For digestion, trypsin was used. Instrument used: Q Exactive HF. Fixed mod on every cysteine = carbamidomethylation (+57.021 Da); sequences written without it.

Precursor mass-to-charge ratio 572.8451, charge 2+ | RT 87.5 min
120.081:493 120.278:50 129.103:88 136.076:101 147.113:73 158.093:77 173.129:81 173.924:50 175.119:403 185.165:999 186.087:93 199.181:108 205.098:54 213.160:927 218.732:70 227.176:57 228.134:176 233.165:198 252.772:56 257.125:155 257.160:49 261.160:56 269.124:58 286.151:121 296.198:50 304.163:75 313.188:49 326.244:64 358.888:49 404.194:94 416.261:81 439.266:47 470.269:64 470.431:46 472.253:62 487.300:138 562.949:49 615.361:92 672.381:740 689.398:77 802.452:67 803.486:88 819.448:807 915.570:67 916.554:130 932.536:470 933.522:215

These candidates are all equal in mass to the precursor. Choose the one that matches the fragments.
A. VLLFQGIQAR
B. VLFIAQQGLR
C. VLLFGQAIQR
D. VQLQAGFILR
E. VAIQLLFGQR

The answer is C. The b and y ions that match come to 7 for A, 4 for B, 9 for C, 2 for D and 1 for E.

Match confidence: 0.99
Matched peaks:
Imm-F	120.08
y1-NH3+	158.09
y1+	175.12
a2+	185.17
GQ internal	186.09
LL-CO internal	199.18
FG internal	205.10
b2+	213.16
LL internal	227.18
LF-CO internal	233.17
GQA internal	257.13
LF internal	261.16
y2-NH3+	286.15
QAI internal	313.19
b3+	326.24
FGQA internal	404.19
y3+	416.26
y4-NH3+	470.27
y4+	487.30
y5+	615.36
y6+	672.38
y7+	819.45
y8+	932.54